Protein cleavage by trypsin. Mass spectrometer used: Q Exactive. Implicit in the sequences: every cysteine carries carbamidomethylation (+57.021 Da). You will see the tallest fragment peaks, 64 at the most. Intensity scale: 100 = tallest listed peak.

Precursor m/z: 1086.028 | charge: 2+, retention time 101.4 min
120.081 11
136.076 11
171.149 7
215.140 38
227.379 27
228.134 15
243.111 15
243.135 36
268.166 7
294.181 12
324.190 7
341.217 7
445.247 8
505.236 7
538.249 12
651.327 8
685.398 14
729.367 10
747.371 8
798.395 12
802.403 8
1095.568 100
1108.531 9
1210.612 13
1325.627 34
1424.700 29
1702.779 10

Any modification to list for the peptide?
No, there is none to report.

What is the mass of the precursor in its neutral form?
2170.041 Da, the result of (m/z minus 1.00728) times 2.

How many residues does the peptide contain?
18 residues in total.

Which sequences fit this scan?
EIVQNYVDDPSLFLEDFK (0.99)

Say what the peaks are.
ion	m/z
y9+	1095.568
a2+	215.140
b2+	243.135
y11+	1325.627
y12+	1424.700
internal QN	243.111
internal VQ	228.134
y10+	1210.612
y6+	798.395
y2+	294.181
y4+	538.249
Imm-F	120.081
Imm-Y	136.076
b6-H2O+	729.367
internal PSLF	445.247
b6+	747.371
y5+	651.327
internal VQNY	505.236
b3-H2O+	324.190
internal IVQ	341.217

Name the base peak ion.
The signal at m/z 1095.568 corresponds to y9+, namely the last 9 residues (PSLFLEDFK), charge 1+.

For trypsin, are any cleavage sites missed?
No site was missed.

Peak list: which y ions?
y2, y4, y5, y6, y9, y10, y11 and y12.

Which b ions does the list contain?
b2 and b6.